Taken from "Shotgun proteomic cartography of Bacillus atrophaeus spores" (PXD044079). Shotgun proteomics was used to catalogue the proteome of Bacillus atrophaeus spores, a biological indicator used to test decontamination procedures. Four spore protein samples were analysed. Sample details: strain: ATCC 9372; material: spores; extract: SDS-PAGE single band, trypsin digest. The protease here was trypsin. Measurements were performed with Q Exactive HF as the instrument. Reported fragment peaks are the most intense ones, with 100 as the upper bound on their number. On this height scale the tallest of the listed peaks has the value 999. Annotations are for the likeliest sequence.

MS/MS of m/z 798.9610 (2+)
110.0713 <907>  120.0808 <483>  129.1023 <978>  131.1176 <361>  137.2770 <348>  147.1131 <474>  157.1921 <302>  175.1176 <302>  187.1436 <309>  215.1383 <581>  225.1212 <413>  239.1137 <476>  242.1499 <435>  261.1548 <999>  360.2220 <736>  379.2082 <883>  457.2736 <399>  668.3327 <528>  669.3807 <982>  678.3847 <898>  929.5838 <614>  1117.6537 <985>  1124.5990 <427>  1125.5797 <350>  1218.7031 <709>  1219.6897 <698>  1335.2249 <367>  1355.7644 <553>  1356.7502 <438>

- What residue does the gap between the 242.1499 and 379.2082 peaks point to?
  Difference 137.0583, in line with histidine (H) (residue mass 137.0589).

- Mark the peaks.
  y2 (261.1548), y10 (1117.6537), y12-H2O(2+) (669.3807), y1-H2O (129.1023), imm(H) (110.0713), y12(2+) (678.3847), b3 (379.2082), y3 (360.2220), y11 (1218.7031), b11-H2O (1219.6897), y8 (929.5838), y12 (1355.7644), b6 (668.3327), imm(F) (120.0808), internal-HT (239.1137), y1 (147.1131), b2 (242.1499), b10 (1124.5990), b2-NH3 (225.1212)

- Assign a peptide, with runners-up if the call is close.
  LQHTSTPVFLIVNK (prob. 99%)

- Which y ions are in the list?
  y1, y2, y3, y8, y10, y11 and y12.

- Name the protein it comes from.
  GTPase Era (era, A0ABM5LYY4), residues 112 to 125.